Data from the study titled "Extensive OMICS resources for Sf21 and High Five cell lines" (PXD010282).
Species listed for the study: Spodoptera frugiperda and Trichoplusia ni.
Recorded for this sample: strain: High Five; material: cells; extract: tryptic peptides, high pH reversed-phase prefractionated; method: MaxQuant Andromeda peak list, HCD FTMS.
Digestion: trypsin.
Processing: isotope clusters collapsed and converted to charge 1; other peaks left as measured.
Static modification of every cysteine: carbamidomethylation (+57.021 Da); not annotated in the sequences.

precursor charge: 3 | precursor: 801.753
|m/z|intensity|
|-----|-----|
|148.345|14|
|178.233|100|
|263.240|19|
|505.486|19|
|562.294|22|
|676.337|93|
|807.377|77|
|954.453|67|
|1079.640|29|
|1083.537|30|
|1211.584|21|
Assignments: y6 562.294, y8 676.337, y9 807.377, y10 954.453
Putative peptide: KVQQALASPGVLEQFMGGGAATSR
Confidence: weak